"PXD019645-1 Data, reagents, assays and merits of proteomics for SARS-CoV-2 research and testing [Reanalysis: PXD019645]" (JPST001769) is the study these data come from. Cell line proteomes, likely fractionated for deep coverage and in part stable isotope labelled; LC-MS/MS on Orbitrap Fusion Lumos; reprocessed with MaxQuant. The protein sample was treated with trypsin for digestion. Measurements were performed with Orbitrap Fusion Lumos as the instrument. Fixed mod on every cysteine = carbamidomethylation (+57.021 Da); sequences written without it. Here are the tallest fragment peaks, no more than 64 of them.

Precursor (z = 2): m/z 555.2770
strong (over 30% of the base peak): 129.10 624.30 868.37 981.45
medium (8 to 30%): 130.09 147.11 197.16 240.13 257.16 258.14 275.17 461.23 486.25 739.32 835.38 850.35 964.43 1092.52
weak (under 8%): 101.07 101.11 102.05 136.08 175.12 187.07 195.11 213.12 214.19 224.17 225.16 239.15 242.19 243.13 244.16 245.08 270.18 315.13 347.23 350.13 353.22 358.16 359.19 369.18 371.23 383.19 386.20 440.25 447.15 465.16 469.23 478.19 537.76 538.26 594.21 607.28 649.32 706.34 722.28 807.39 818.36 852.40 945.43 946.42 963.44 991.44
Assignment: KLEDYGEQK
How sure: 99%
Formula: C48H76N12O18
Bonds covered: 8 of 8
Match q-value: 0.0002
Neutral mass: 1108.539 Da
Explained peaks:
* 101.07 = immonium Q
* 101.11 = a1
* 102.05 = immonium E
* 129.10 = y1-H2O
* 130.09 = y1-NH3
* 136.08 = immonium Y
* 147.11 = y1
* 187.07 = int. GE
* 214.19 = a2
* 224.17 = b2-H2O
* 225.16 = b2-NH3
* 242.19 = b2
* 243.13 = int. LE
* 245.08 = int. ED
* 257.16 = y2-H2O
* 258.14 = y2-NH3
* 275.17 = y2
* 315.13 = int. GEQ
* 350.13 = int. YGE
* 353.22 = b3-H2O
* 358.16 = int. LED
* 371.23 = b3
* 386.20 = y3-H2O
* 461.23 = y4
* 465.16 = int. EDYG
* 469.23 = b4-NH3
* 478.19 = int. YGEQ
* 486.25 = b4
* 624.30 = y5
* 649.32 = b5
* 706.34 = b6
* 739.32 = y6
* 807.39 = a7
* 818.36 = b7-NH3
* 835.38 = b7
* 850.35 = y7-H2O
* 868.37 = y7
* 945.43 = b8-H2O
* 946.42 = b8-H2O M+1
* 963.44 = b8
* 964.43 = y8-NH3
* 981.45 = y8